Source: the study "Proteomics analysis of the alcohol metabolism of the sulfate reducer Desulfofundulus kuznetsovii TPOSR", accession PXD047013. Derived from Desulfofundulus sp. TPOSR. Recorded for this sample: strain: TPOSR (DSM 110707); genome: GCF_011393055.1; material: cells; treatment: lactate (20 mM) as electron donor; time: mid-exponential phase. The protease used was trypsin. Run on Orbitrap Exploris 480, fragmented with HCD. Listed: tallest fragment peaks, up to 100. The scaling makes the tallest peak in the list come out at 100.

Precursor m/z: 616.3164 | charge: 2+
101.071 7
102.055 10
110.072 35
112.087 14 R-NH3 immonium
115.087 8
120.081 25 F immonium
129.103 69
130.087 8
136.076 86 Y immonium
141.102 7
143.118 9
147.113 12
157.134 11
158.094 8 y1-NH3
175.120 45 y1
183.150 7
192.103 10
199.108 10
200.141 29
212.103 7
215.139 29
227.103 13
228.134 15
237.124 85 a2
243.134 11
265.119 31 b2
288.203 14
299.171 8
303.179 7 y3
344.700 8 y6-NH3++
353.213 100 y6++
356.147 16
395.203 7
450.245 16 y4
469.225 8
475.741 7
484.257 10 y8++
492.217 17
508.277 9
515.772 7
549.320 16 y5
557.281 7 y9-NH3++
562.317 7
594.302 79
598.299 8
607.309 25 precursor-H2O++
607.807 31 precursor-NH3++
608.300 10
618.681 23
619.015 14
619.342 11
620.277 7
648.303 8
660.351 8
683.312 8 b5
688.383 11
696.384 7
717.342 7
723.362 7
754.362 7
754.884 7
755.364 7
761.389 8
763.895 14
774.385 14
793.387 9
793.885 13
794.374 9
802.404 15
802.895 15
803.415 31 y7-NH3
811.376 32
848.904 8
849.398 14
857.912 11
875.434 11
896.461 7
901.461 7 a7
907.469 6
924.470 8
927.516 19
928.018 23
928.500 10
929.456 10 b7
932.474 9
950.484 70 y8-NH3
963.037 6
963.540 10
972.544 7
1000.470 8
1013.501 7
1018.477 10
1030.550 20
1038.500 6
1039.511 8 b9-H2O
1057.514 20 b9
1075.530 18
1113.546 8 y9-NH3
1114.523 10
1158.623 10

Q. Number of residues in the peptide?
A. Its length is 10 residues.

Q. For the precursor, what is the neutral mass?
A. 1230.618 Da = 2 × (m/z − 1.00728).

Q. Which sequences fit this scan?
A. TYFDRVFAGR 99%

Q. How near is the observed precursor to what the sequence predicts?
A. That is an error of +3.0 ppm, since the calculated m/z is 616.3146.

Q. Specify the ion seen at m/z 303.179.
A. The ion at m/z 303.179 is y3, corresponding to the last 3 residues (AGR), charge 1+.

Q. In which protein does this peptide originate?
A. DUF7744 domain-containing protein (SAMN02745219_00714, A0A1M6CPV5, Desulfofundulus thermosubterraneus), residues 185 to 194.